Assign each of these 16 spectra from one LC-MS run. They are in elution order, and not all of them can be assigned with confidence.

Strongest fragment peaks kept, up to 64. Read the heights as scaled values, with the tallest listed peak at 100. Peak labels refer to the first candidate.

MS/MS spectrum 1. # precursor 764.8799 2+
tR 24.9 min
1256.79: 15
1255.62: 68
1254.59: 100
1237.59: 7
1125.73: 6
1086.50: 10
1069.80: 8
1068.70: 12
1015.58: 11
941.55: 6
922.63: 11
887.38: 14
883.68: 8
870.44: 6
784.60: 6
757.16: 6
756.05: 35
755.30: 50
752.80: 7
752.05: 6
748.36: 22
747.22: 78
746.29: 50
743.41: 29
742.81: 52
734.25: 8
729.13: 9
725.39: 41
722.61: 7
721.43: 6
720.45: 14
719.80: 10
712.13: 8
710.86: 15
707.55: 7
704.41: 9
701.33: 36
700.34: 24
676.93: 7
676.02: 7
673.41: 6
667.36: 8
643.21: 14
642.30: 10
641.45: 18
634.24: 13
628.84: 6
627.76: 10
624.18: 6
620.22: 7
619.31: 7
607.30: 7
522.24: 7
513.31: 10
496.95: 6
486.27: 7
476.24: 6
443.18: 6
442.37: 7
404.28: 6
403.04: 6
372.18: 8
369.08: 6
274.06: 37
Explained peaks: {"274.06": "y3+ +PSA", "403.04": "y4+ +E", "887.38": "y9+", "1015.58": "y10+ +Q", "1086.50": "y11+ +A", "513.31": "b5+", "641.45": "b6+ +Q", "1068.70": "b10+", "1125.73": "b11+ +G", "1254.59": "b12+ +E", "627.76": "b12++", "719.80": "b14++ +PS", "870.44": "y9-NH3+", "922.63": "b9-H2O+", "1237.59": "b12-NH3+", "755.30": "parent-H2O++", "642.30": "b6+ M+1", "1069.80": "b10+ M+1", "1255.62": "b12+ M+1"}
Interpretation: KEIAAQQNGQGEPSA as its M+1 isotope
Match probability: 99%

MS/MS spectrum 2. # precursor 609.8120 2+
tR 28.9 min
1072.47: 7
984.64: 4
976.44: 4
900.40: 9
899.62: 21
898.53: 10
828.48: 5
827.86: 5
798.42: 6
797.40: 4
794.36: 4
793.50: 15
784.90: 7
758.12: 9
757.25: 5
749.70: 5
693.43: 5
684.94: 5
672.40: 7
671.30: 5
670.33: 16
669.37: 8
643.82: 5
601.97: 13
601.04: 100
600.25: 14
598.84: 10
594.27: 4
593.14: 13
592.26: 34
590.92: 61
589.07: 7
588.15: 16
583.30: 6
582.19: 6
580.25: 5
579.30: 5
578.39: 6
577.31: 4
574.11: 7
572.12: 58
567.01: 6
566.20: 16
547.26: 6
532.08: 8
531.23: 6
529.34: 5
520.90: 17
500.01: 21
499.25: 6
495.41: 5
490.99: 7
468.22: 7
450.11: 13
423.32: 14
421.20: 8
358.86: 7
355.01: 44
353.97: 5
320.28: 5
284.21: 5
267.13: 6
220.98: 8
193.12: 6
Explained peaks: {"284.21": "y2+ +HK", "468.22": "y4+ +AL", "670.33": "y6+ +SN[+0.9840]", "798.42": "y7+ +Q", "899.62": "y8+ +T", "500.01": "y9++ +V", "220.98": "b2+ +GY", "320.28": "b3+ +V", "421.20": "b4+ +T", "1072.47": "b10+", "267.13": "y2-NH3+", "566.20": "y5-NH3+", "531.23": "b5-H2O+", "532.08": "b5-NH3+", "193.12": "a2+", "450.11": "y8++ or y4-H2O+", "601.04": "parent-H2O++", "567.01": "y5-NH3+ M+1", "671.30": "y6+ M+1"}
Interpretation: GYVTQSN[+0.9840]ALHK
Match probability: 95%

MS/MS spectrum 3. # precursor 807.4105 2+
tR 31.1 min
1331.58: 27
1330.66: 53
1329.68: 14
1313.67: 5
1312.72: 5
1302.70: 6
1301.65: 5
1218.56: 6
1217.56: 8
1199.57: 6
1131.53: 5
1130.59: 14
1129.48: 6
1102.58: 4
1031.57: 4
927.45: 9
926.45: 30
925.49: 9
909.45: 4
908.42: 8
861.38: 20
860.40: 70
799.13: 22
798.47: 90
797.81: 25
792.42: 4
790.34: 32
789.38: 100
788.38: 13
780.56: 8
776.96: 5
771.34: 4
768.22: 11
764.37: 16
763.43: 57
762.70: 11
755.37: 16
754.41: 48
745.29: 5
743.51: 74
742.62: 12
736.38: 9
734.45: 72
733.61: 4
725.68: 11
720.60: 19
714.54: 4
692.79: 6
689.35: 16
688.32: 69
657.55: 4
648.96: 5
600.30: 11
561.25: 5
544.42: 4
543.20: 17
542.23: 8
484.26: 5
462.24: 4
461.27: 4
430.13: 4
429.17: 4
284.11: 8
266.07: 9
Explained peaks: {"284.11": "y2+ +HK", "484.26": "y4+ +SI", "754.41": "y7+ +GNV", "926.45": "y9+ +GN[+0.9840]", "648.96": "y12++ +RVD", "688.32": "b6+", "745.29": "b7+ +G", "860.40": "b8+ +N[+0.9840]", "1031.57": "b10+ +GN", "1130.59": "b11+ +V", "1217.56": "b12+ +S", "1330.66": "b13+ +I", "734.45": "b14++ +H", "266.07": "y2-H2O+", "736.38": "y7-H2O+", "908.42": "y9-H2O+", "1199.57": "b12-H2O+", "1312.72": "b13-H2O+", "1102.58": "a11+", "1302.70": "a13+", "798.47": "parent-H2O++", "689.35": "b6+ M+1", "755.37": "y7+ M+1", "861.38": "b8+ M+1", "927.45": "y9+ M+1", "1131.53": "b11+ M+1", "1218.56": "b12+ M+1", "1331.58": "b13+ M+1"}
Interpretation: MVSRVDGN[+0.9840]GNVSIHK
Match probability: 99%

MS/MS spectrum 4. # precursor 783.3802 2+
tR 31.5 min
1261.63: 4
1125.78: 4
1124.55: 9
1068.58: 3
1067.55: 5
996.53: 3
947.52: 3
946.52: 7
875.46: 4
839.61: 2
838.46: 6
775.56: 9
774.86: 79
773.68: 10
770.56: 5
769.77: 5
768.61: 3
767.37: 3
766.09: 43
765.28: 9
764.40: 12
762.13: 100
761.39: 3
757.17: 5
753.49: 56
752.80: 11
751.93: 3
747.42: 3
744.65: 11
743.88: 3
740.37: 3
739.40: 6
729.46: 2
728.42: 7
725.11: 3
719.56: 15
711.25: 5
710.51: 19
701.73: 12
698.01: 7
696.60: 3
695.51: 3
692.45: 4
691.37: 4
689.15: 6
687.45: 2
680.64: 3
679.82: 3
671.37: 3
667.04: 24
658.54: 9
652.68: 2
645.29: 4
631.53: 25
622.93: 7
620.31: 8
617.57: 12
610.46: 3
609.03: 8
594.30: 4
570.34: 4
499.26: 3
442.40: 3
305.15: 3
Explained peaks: {"305.15": "y3+ +ASK", "442.40": "y4+ +H", "499.26": "y5+ +G", "570.34": "y6+ +A", "671.37": "y7+ +T", "728.42": "y8+ +G", "875.46": "y9+ +F", "946.52": "y10+ +A", "698.01": "y13++ +RYE", "620.31": "b4+", "691.37": "b5+ +A", "838.46": "b6+ +F", "996.53": "b8+ +GT", "1067.55": "b9+ +A", "1124.55": "b10+ +G", "1261.63": "b11+ +H", "631.53": "b11++", "667.04": "b12++ +A", "710.51": "b13++ or y8-H2O+", "774.86": "parent-H2O++", "729.46": "y8+ M+1", "839.61": "b6+ M+1", "947.52": "y10+ M+1", "1068.58": "b9+ M+1"}
Interpretation: [+43.0058]-QRYEAFGTAGHASK
Match probability: 85%

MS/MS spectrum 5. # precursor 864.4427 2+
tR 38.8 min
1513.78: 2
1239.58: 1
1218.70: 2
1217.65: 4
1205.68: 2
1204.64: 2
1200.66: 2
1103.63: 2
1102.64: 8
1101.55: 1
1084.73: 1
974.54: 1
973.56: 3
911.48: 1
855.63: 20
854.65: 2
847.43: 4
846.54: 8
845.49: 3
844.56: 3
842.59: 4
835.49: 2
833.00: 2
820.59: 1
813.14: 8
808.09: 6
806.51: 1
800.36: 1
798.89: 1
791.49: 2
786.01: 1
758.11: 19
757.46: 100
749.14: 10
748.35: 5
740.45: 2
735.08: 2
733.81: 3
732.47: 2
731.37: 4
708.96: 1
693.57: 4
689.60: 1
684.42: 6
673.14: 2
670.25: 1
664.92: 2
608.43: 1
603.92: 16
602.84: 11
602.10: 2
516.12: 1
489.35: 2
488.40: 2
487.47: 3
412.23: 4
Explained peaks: {"489.35": "y3+ +WRK", "731.37": "y5+ +QN", "844.56": "y6+ +L", "973.56": "y7+ +E", "487.47": "y7++", "1102.64": "y8+ +Q[+0.9840]", "1217.65": "y9+ +D", "757.46": "y12++ +PAQ", "808.09": "y13++ +T", "791.49": "b13++", "855.63": "parent-H2O++", "974.54": "y7+ M+1", "1103.63": "y8+ M+1", "1218.70": "y9+ M+1"}
Interpretation: LTPAQDQ[+0.9840]ELQNWRK
Match probability: 45%
Also possible: LTPAQDQELQ[+0.9840]NWRK, 25%; LTPAQDQELQN[+0.9840]WRK, 25%
The fragments leave the site open.

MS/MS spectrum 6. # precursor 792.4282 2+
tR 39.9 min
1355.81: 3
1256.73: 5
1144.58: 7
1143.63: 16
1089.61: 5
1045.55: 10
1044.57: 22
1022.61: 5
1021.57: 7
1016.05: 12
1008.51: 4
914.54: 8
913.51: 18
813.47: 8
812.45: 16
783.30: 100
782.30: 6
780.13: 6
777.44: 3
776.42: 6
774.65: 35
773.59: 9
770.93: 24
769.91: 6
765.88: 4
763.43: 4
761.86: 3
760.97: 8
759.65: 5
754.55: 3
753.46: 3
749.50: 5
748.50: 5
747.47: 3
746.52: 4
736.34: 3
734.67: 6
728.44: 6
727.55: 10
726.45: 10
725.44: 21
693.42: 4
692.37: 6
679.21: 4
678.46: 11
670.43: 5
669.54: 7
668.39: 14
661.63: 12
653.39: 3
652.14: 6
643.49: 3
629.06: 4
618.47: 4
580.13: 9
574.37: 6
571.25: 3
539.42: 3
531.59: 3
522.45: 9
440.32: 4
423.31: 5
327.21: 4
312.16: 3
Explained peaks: {"312.16": "y2+ +HR", "571.25": "y5+ +STA", "668.39": "y6+ +P", "725.44": "y7+ +G", "812.45": "y8+ +S", "913.51": "y9+ +T", "1044.57": "y10+ +M", "1143.63": "y11+ +V", "1256.73": "y12+ +I", "629.06": "y12++", "1355.81": "y13+ +V", "678.46": "y13++", "327.21": "b3+ +QVV", "440.32": "b4+ +I", "539.42": "b5+ +V", "423.31": "b4-NH3+", "522.45": "b5-NH3+", "753.46": "b7-H2O+", "783.30": "parent-H2O++", "669.54": "y6+ M+1", "726.45": "y7+ M+1", "813.47": "y8+ M+1", "914.54": "y9+ M+1", "1045.55": "y10+ M+1", "1144.58": "y11+ M+1"}
Interpretation: QVVIVMTSGPSTAHR as its M+1 isotope
Match probability: 99%

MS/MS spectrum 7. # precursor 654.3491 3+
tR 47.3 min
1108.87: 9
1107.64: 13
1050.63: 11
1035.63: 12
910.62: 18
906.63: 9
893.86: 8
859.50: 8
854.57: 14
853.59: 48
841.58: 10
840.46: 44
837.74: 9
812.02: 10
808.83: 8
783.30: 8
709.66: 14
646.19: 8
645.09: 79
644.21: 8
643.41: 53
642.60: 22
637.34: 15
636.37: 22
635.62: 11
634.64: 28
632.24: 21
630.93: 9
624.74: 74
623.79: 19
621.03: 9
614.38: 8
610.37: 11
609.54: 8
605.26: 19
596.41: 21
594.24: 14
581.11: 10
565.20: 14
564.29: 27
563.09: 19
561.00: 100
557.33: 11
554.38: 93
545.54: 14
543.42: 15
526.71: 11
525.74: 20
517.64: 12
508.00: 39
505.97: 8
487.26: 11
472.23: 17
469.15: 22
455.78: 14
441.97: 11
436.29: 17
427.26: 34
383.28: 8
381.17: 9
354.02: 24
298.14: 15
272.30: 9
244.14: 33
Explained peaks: {"643.41": "y6+", "853.59": "y8+ +PL", "427.26": "y8++", "910.62": "y9+ +G", "455.78": "y9++", "561.00": "y11++ +PL", "596.41": "y12++ +A", "709.66": "y14++ +PE", "472.23": "b4+", "543.42": "b5+ +A", "272.30": "b5++", "840.46": "b8+ +PEA", "1050.63": "b10+ +PL", "525.74": "b10++", "1107.64": "b11+ +G", "554.38": "b11++", "808.83": "b16++", "383.28": "b3-H2O+", "841.58": "b8+ M+1", "854.57": "y8+ M+1"}
Interpretation: REDAAPEAPLGPLPSNGLR as its M+1 isotope
Match probability: 99%

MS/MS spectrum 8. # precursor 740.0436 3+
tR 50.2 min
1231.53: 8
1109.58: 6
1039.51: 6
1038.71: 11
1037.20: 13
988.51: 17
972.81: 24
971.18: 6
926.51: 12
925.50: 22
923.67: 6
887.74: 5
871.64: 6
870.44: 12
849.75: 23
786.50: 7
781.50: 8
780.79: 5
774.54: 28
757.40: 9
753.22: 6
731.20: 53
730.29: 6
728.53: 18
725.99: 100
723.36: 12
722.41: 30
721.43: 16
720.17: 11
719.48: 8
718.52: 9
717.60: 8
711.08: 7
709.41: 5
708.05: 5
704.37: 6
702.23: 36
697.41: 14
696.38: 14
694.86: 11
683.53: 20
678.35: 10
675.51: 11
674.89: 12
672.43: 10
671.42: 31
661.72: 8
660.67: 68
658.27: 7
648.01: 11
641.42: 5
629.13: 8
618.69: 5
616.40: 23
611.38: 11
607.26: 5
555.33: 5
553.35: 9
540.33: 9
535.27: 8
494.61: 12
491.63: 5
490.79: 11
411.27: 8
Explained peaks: {"671.42": "y6+", "786.50": "y7+ +D", "490.79": "y9++ +GH", "674.89": "y13++", "731.20": "y14++ +I", "780.79": "y15++ +V", "849.75": "y16++ +H", "971.18": "y18++ +GW", "702.23": "y19+++ +Y", "658.27": "b5+", "757.40": "b6+ +V", "870.44": "b7+ +I", "774.54": "b14++", "887.74": "b16++ +PE", "972.81": "b18++ +AV", "553.35": "b10-H2O++", "672.43": "y6+ M+1", "871.64": "b7+ M+1"}
Interpretation: [+43.0058]-AYGWHVIPGVDGHDPEAVKK
Match probability: 75%

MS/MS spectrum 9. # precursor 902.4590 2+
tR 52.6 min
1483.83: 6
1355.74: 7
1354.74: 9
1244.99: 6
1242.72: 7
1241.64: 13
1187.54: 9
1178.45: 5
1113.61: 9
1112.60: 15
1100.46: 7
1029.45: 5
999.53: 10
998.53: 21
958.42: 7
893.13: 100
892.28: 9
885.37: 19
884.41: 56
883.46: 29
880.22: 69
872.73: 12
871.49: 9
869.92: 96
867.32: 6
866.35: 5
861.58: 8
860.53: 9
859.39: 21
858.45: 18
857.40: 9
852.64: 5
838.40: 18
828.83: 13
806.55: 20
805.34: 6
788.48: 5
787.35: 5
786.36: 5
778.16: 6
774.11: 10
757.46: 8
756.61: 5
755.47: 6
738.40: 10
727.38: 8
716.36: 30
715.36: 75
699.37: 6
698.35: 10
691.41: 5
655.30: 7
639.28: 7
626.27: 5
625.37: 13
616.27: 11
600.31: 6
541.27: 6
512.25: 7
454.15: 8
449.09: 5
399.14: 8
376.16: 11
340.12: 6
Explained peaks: {"399.14": "y3+ +HDK", "512.25": "y4+ +L", "625.37": "y5+ +L", "738.40": "y6+ +I", "998.53": "y8+ +PY", "1112.60": "y9+ +N", "1241.64": "y10+ +E", "1354.74": "y11+ +L", "1483.83": "y12+ +E", "449.09": "b4+", "691.41": "b6+ +LE", "805.34": "b7+ +N", "1178.45": "b10+ +PYI", "883.46": "y7-H2O+", "884.41": "b8-H2O+", "828.83": "b14++ or y14++", "893.13": "parent-H2O++", "626.27": "y5+ M+1", "999.53": "y8+ M+1", "1113.61": "y9+ M+1", "1242.72": "y10+ M+1", "1355.74": "y11+ M+1"}
Interpretation: M[+15.9949]TAELENPYILLHDK as its M+1 isotope
Match probability: 99%

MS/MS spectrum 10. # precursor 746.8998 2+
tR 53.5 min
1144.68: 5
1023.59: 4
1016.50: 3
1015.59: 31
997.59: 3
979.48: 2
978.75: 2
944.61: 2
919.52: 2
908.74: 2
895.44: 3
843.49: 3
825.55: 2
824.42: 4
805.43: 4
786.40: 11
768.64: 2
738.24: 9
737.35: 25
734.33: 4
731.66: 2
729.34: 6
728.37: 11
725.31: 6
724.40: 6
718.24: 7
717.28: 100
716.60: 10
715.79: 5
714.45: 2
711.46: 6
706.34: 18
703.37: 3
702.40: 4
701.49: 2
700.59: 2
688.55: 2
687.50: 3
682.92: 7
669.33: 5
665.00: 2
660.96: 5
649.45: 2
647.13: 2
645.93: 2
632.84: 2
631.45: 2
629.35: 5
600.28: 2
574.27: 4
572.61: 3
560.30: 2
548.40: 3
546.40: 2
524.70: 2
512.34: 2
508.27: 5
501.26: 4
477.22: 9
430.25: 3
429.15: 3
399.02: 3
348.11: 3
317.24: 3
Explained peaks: {"548.40": "y6+", "649.45": "y7+ +T", "706.34": "y8+ +G", "805.43": "y9+ +V", "1015.59": "y11+ +PL", "1144.68": "y12+ +E", "629.35": "y13++ +I", "348.11": "b3+ +SFI", "574.27": "b5+ +EP", "687.50": "b6+ +L", "786.40": "b7+ +V", "843.49": "b8+ +G", "944.61": "b9+ +T", "669.33": "b6-H2O+", "477.22": "y5+ or b4+", "737.35": "parent-H2O++", "1016.50": "y11+ M+1"}
Interpretation: SFIEPLVGTATGGSR as its M+1 isotope
Match probability: 99%

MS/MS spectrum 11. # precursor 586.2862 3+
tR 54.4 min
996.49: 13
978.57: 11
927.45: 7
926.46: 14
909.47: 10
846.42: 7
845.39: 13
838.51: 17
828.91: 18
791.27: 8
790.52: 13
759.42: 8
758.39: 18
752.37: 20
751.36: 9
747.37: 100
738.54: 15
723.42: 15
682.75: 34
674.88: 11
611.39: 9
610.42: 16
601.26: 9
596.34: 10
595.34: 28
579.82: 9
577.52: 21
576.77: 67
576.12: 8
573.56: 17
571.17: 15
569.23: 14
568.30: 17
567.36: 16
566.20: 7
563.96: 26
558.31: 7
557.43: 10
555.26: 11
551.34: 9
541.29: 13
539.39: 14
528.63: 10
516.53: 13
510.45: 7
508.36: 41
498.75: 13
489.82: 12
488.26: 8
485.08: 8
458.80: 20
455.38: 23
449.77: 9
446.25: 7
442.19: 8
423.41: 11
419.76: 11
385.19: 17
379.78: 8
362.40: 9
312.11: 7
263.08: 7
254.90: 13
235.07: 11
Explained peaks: {"595.34": "y5+", "723.42": "y7+ +GA", "362.40": "y7++", "838.51": "y8+ +D", "419.76": "y8++", "601.26": "y11++ +TDF", "682.75": "y12++ +Y", "747.37": "y13++ +E", "828.91": "y14++ +Y", "263.08": "b2+ +VY", "555.26": "b4+ +EY", "791.27": "b14++", "508.36": "b8-H2O++", "235.07": "a2+", "596.34": "y5+ M+1"}
Interpretation: VYEYTDFDGAIGHLR as its M+1 isotope
Match probability: 99%

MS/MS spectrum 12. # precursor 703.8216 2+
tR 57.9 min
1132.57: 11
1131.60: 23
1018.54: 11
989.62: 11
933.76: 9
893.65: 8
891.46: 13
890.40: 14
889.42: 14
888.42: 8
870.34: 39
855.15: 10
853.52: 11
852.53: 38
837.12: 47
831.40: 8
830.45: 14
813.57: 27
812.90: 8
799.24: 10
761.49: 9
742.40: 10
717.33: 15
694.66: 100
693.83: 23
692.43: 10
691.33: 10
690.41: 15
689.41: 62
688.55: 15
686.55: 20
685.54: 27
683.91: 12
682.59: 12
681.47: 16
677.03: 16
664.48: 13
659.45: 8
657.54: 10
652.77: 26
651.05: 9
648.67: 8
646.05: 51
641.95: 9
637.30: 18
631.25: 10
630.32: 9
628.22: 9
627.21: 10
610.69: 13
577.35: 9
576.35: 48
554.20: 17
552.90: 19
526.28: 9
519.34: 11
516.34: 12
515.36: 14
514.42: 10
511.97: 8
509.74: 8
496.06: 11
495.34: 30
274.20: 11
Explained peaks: {"519.34": "y4+", "576.35": "y5+ +G", "689.41": "y6+ +L", "852.53": "y7+ +Y", "989.62": "y8+ +H", "495.34": "y8++", "552.90": "y9++ +D", "646.05": "y10++ +W", "554.20": "b4+", "717.33": "b5+ +Y", "830.45": "b6+ +L", "274.20": "a2+", "526.28": "a4+", "694.66": "parent-H2O++", "577.35": "y5+ M+1", "690.41": "y6+ M+1", "831.40": "b6+ M+1", "853.52": "y7+ M+1"}
Interpretation: DWDHYLGWASR as its M+1 isotope
Match probability: 99%

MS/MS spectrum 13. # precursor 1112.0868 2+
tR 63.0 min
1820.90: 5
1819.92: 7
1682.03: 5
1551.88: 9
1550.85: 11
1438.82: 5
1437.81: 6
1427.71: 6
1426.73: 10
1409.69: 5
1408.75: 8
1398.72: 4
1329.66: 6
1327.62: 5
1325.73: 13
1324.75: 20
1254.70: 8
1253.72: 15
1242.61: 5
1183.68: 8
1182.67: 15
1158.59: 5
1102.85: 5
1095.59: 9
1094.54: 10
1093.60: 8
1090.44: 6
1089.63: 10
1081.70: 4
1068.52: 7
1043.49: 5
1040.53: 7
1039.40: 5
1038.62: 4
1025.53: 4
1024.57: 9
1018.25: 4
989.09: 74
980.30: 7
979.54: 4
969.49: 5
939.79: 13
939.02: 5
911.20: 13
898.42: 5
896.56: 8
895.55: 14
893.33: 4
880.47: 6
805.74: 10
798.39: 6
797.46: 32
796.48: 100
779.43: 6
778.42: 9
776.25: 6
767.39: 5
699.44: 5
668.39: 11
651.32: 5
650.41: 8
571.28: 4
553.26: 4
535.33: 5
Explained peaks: {"699.44": "y6+", "796.48": "y7+ +P", "895.55": "y8+ +V", "1024.57": "y9+ +E", "1095.59": "y10+ +A", "1182.67": "y11+ +S", "1253.72": "y12+ +A", "1324.75": "y13+ +A", "1437.81": "y14+ +I", "1550.85": "y15+ +L", "1819.92": "y18+ +PGD", "939.02": "y19++ +G", "898.42": "b9+", "969.49": "b10+ +A", "1040.53": "b11+ +A", "1327.62": "b14+ +SAE", "1426.73": "b15+ +V", "778.42": "y7-H2O+", "767.39": "b8-H2O+", "880.47": "b9-H2O+", "1408.75": "b15-H2O+", "1398.72": "a15+", "797.46": "y7+ M+1", "896.56": "y8+ M+1", "1025.53": "y9+ M+1", "1183.68": "y11+ M+1", "1254.70": "y12+ M+1", "1325.73": "y13+ M+1", "1427.71": "b15+ M+1", "1438.82": "y14+ M+1", "1551.88": "y15+ M+1", "1820.90": "y18+ M+1"}
Interpretation: MDVGPGDLIAASAEVPPALRDK as its M+1 isotope
Match probability: 99%

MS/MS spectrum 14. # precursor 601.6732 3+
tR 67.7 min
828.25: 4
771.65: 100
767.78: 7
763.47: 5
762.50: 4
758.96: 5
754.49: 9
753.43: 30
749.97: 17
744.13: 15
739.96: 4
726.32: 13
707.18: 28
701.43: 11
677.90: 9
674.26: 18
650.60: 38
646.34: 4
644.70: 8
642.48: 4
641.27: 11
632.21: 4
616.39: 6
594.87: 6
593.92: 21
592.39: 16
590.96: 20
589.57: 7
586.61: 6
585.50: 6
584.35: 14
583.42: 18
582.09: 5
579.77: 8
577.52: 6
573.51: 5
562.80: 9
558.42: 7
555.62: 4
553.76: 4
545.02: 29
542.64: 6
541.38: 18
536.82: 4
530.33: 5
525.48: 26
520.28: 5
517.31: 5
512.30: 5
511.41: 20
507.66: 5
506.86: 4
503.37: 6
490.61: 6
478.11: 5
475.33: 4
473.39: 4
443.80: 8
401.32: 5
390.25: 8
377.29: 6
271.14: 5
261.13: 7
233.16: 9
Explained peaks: {"541.38": "y5+", "753.43": "y7+ +PD", "377.29": "y7++", "536.82": "y9++ +RY", "593.92": "y10++ +N", "650.60": "y11++ +L", "707.18": "y12++ +I", "771.65": "y13++ +E", "261.13": "b2+ +FL", "390.25": "b3+ +E", "503.37": "b4+ +I", "616.39": "b5+ +L", "443.80": "b7++ +NR", "525.48": "b8++ +Y", "233.16": "a2+", "754.49": "y7+ M+1"}
Interpretation: FLEILNRYPDPLGVR as its M+1 isotope
Match probability: 98%

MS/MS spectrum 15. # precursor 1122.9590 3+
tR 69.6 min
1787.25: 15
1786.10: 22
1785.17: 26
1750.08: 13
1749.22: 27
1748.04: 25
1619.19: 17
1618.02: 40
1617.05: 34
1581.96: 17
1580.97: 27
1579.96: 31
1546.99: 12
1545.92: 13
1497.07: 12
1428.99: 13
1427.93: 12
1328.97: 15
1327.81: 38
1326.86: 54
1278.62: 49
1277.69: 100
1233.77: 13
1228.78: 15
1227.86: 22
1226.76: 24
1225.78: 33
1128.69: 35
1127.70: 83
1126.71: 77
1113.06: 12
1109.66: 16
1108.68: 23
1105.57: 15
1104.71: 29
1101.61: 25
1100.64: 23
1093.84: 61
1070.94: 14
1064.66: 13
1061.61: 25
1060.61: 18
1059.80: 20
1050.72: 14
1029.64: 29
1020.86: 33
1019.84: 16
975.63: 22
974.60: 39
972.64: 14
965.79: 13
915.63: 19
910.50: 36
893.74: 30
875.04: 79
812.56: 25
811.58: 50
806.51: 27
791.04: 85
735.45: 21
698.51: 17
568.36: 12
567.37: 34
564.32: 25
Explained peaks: {"915.63": "y9+", "972.64": "y10+ +G", "1029.64": "y11+ +G", "1126.71": "y12+ +P", "1225.78": "y13+ +V", "1579.96": "y17+", "1748.04": "y19+ +PA", "811.58": "b7+", "1233.77": "b11+", "1545.92": "b14+ +LAQ", "1617.05": "b15+ +A", "1785.17": "b17+ +PA", "1019.84": "b20++ +PGV", "1108.68": "y12-H2O+", "1326.86": "y14+ or y28++", "812.56": "b7+ M+1", "1226.76": "y13+ M+1", "1546.99": "b14+ M+1", "1580.97": "y17+ M+1", "1749.22": "y19+ M+1", "1786.10": "b17+ M+1"}
Interpretation: LMKPLEVPPDLLAQAPAPGVTVPGGPVSASEVAR as its M+3 isotope
Match probability: 45%
Also possible: LMKPLEVPPDLLAQ[+0.9840]APAPGVTVPGGPVSASEVAR as its M+2 isotope, 45%
Deamidation and a 13C precursor both add about 1 Da.

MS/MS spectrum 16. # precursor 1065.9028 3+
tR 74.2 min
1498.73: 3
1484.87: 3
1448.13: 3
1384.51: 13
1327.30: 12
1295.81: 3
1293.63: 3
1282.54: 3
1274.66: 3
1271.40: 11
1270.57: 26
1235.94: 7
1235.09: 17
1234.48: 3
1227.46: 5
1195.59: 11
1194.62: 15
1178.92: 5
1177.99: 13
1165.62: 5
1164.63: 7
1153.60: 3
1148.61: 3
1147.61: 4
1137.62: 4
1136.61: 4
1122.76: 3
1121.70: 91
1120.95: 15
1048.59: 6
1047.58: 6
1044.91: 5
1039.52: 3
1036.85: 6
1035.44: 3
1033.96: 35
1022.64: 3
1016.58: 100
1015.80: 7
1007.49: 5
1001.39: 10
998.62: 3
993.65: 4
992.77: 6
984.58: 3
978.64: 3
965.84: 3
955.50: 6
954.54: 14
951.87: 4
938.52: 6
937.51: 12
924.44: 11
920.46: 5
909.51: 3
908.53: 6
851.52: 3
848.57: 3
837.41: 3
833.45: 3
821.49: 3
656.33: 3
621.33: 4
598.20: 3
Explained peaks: {"621.33": "y5+", "821.49": "y7+ +SL", "984.58": "y8+ +Y", "1194.62": "y10+ +PL", "1293.63": "y11+ +V", "924.44": "y16++", "1120.95": "y20++", "1177.99": "y21++ +L", "1235.09": "y22++ +N[+0.9840]", "1270.57": "y23++ +A", "1327.30": "y24++ +L", "1384.51": "y25++ +N", "656.33": "b6+", "1001.39": "b19++", "937.51": "b9-H2O+", "1147.61": "b11-H2O+", "1195.59": "y10+ M+1"}
Interpretation: SNVQNLAN[+0.9840]LPIPSPHYGVVPLYSLGNFQR
Match probability: 90%

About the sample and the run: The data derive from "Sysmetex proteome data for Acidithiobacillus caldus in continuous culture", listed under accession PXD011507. Organism(s): Acidithiobacillus caldus. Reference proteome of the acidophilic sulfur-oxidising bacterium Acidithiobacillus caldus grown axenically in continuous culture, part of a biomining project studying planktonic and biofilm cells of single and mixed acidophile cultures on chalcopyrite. Acetone-precipitated proteins dissolved in urea/thiourea, reduced with DTT, alkylated with iodoacetamide, digested with LysC then trypsin, desalted on STAGE tips; nano-LC with a 180 min gradient, Orbitrap MS/MS, positive mode, data-dependent acquisition. Recorded for this sample: strain: DSM 8584; genome: GCF_000175575.2; setting: axenic continuous culture, 38 °C; medium: Mackintosh basal salt medium with 5 mM potassium tetrathionate, pH 2.0. Peptides were generated by digestion with trypsin. The peptide ions were fragmented by CID; the mass spectrometer was LTQ Orbitrap Elite. Fragment masses are of low resolution, good to about 0.5 m/z.